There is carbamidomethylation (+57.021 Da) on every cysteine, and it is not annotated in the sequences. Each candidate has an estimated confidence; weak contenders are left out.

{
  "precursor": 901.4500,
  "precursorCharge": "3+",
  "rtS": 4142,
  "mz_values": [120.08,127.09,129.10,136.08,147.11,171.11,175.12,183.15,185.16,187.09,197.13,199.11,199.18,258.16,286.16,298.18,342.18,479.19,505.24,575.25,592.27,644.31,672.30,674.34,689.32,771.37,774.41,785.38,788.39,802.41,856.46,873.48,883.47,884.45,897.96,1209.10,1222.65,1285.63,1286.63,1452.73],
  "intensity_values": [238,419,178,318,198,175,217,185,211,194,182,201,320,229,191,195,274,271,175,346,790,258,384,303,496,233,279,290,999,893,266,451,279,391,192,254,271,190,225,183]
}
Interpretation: VWPTYNFATAVDDHEFGITHILR
P(correct): 60%
Neutral mass: 2701.328 Da
Interpreted peaks: 175.12 -> y1; 1452.73 -> y12; 897.96 -> y16^2; 1209.10 -> y21^2; 286.16 -> b2; 258.16 -> a2; 120.08 -> immonium F; 136.08 -> immonium Y

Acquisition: Recorded for this sample: organism: Metallosphaera javensis and Candidatus Micrarchaeota ARM-1; material: whole cells; treatment: co-culture with symbiont ARM-1. Digestion of the proteins employed trypsin. The measurements used Orbitrap Exploris 480 as the mass spectrometer and HCD for fragmentation.